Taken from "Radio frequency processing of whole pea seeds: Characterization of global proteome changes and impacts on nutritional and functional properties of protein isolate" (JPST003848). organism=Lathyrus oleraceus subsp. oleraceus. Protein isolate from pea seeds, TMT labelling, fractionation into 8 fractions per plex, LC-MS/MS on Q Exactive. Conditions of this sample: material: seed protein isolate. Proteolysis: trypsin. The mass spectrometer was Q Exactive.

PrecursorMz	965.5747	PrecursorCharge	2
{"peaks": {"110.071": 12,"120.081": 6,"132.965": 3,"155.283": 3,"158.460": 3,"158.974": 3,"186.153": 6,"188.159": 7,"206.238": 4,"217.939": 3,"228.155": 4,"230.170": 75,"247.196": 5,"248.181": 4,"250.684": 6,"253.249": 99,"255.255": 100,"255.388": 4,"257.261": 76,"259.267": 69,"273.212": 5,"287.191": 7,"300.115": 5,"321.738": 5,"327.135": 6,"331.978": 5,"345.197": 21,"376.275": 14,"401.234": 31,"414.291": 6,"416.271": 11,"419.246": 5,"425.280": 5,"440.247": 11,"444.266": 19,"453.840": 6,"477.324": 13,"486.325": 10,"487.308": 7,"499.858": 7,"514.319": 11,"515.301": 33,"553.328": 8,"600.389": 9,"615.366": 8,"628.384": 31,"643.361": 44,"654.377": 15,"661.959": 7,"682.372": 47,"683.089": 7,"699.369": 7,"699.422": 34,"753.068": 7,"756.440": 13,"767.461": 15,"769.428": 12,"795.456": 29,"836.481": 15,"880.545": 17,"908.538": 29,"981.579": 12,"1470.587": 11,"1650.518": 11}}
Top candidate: [TMT6plex]-DVALAHILVYETK[TMT6plex]
Confidence: 0.99
Elemental formula: C84[13C]8H150N18[15N]2O24
Monoisotopic mass: 1929.1341 Da
Intensity explained: 28%
Cleavages seen: 10 of 12
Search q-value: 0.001
Taxon: Pisum sativum
Measured neutral mass: 1929.135 Da
Fragment assignments: 110.07 [imm. H], 230.17 [tag ion], 345.20 [b(1)], 376.28 [y(1)], 416.27 [a(2)], 444.27 [b(2)], 477.32 [y(2)], 487.31 [a(3)], 515.30 [b(3)], 600.39 [a(4)], 628.38 [b(4)], 699.42 [b(5)], 769.43 [y(4)], 836.48 [b(6)], 981.58 [y(6)]